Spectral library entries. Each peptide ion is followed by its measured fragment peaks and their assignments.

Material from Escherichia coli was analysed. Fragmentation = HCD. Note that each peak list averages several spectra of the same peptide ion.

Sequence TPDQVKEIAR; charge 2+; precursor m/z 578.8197
84.045; 7% E-H2O immonium
84.081; 27% K-NH3 immonium
86.097; 32% L/I immonium
101.071; 9% Q immonium
110.071; 18%
115.087; 8%
120.081; 8%
129.102; 89%
130.086; 10%
136.076; 19%
141.066; 12%
147.113; 23%
158.092; 9% y(1)-NH3
169.061; 13%
171.113; 29% a(2)
175.119; 44% y(1)
186.087; 12%
199.107; 26% b(2)
213.087; 14% int. PD
227.102; 9%
232.140; 9%
242.186; 38%
244.092; 11% int. DQ
244.165; 11%
246.155; 8% y(2)
256.165; 22%
276.166; 16%
296.124; 14% b(3)-H2O
310.176; 8%
314.134; 12% b(3)
323.244; 10%
341.145; 16% int. PDQ
341.254; 34%
359.238; 14% y(3)
409.203; 14%
413.251; 15% y(7)-H2O++
413.743; 20% y(7)-NH3++
422.256; 12% y(7)++
442.193; 15% b(4)
479.769; 34% y(8)++
488.281; 25% y(4)
516.250; 13%
516.586; 19%
519.785; 8% y(9)-NH3++
528.295; 100% y(9)++
541.260; 8% b(5)
556.806; 33%
569.813; 26% precursor-H2O++
596.797; 10%
616.377; 59% y(5)
651.816; 8%
652.316; 11%
660.324; 12%
660.826; 19%
715.445; 35% y(6)
724.846; 11%
725.345; 21%
773.375; 12%
773.874; 38%
817.402; 84%
826.479; 8% y(7)-NH3
843.504; 27% y(7)
916.469; 23%
958.530; 38% y(8)
ID confidence: 99%

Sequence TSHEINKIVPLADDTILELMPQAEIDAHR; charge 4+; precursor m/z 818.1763
226.120; 16% int. PQ
229.156; 10%
235.109; 6%
242.152; 22%
274.189; 9%
380.141; 7%
383.218; 12% y(3)
397.209; 7% int. PLAD
439.296; 9%
493.227; 22%
497.789; 6%
498.241; 6% y(4)
501.247; 6%
518.766; 43% y(9)++
568.275; 6% b(5)
606.823; 7%
608.310; 6%
610.411; 10%
611.326; 8% y(5)
652.336; 8%
669.364; 26%
681.443; 7%
695.378; 9%
703.369; 17%
740.373; 10% y(6)
755.409; 12%
755.660; 6%
767.399; 7% b(14)++
808.922; 16% b(15)-H2O++
810.419; 8% b(7)
811.412; 24% y(7)
813.405; 6%
814.665; 9%
814.861; 8%
826.433; 6%
826.691; 6%
844.501; 8%
852.479; 18%
854.461; 10%
854.708; 6%
860.464; 8%
865.467; 15% b(16)-H2O++
874.470; 16% b(16)++
887.546; 9%
923.494; 9% b(8)
931.011; 11% b(17)++
939.479; 12% y(8)
965.527; 6%
968.499; 9%
995.535; 15% b(18)++
1022.569; 28% b(9)
1036.524; 100% y(9)
1050.073; 8%
1052.571; 6%
1081.584; 6%
1093.552; 9%
1106.116; 6%
1106.621; 16%
1125.572; 6%
1167.564; 13% y(10)
1169.614; 8%
1201.643; 7%
1280.652; 7% y(11)
1337.715; 13%
ID confidence: 99%